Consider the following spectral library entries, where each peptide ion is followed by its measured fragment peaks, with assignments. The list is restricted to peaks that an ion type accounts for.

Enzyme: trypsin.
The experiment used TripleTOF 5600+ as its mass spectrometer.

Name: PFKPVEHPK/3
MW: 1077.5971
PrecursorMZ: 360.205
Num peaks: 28
110.071 34 imm(H)
129.102 265 y1-H2O
147.112 39 y1
217.134 178 a2
226.153 136 y2-H2O
235.117 32 internal HP
244.165 488 y2
245.128 124 b2
276.171 178 b5-H2O^2
285.175 31 b5^2
353.697 95 y6^2
354.203 255 prec-H2O^3
354.532 46 prec-NH3^3
373.219 40 b3
417.747 69 y7^2
418.226 478 b7^2
463.230 186 internal PVEH
491.279 210 y8^2
492.257 49 y4-H2O
510.270 194 y4
591.322 128 y5-H2O
609.333 52 y5
688.378 76 y6-H2O
698.379 28 b6
706.393 999 y6
835.443 42 b7
932.494 26 b8
964.518 21 y8-NH3
Conf.: very strong, 99%